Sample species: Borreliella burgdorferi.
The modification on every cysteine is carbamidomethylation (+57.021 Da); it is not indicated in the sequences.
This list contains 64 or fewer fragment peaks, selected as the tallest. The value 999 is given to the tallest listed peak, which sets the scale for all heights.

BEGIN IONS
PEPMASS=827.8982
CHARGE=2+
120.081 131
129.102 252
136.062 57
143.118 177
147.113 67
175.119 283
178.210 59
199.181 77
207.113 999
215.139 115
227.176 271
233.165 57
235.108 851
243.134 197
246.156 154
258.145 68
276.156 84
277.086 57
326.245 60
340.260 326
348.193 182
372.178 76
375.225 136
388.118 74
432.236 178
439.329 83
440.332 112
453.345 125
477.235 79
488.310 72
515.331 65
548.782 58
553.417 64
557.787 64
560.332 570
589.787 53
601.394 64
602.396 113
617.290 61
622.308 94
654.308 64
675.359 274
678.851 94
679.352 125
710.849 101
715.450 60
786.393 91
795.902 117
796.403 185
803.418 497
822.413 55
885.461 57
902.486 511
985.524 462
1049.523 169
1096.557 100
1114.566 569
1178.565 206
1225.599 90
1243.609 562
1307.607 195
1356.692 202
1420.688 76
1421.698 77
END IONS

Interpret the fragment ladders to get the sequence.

The neutral mass is 1653.782 Da for the 2+ precursor at m/z 827.8982.

y series, read from the C-terminus, beginning at water plus a proton (19.018):
y1 175.119: +156.101 = R
y2 246.156: +71.037 = A
y3 432.236: +186.080 = W
y4 560.332: +128.096 = K
y5 675.359: +115.027 = D
y6 803.418: +128.059 = Q
y7 902.486: +99.068 = V
y8 1049.523: +147.037 = M(+15.99)
y9 1178.565: +129.042 = E
y10 1307.607: +129.042 = E
y11 1420.688: +113.081 = L/I
Taking the last y ion from MH+ leaves 234.10 = a gap that may be A + Y, or F + S, or H + P (this step gives no order)

In the b series, reading runs from the N-terminus and begins at a proton (1.007):
b2 235.108: +234.101 = a gap that may be A + Y, or F + S, or H + P (this step gives no order)
b3 348.193: +113.085 = L/I
b4 477.235: +129.042 = E

These steps get as far as [gap 234.101]LEEM[Oxidation]VQDKWAR, leaving the gaps open. Leu and Ile weigh the same, so both are written L.

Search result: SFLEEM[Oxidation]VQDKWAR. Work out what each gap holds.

SF weighs 234.100, for the gap of 234.101.
Total: 1653.782 Da calculated, 1653.782 Da from the precursor.

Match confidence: confident
Marked peaks: 207.113 [a2], 235.108 [b2], 560.332 [y4], 1114.566 [y9-CH4SO], 1243.609 [y10-CH4SO], 902.486 [y7], 803.418 [y6], 985.524 [y8-CH4SO], 175.119 [y1], 675.359 [y5], 1178.565 [y9], 1356.692 [y11-CH4SO], 243.134 [internal LE], 1307.607 [y10], 796.403 [prec-CH4SO++ isotope], 348.193 [b3], 432.236 [y3], 1049.523 [y8], 246.156 [y2], 120.081 [immonium F], 679.352 [y11-CH4SO++ isotope], 795.902 [prec-CH4SO++], 215.139 [internal LE-CO], 710.849 [y11++], 622.308 [y10-CH4SO++], 678.851 [y11-CH4SO++], 786.393 [y6-NH3], 477.235 [b4], 1421.698 [y11 isotope], 1420.688 [y11], 372.178 [internal LEE], 654.308 [y10++], 557.787 [y9-CH4SO++], 885.461 [y7-NH3], 277.086 [internal EM[Oxidation]], 589.787 [y9++]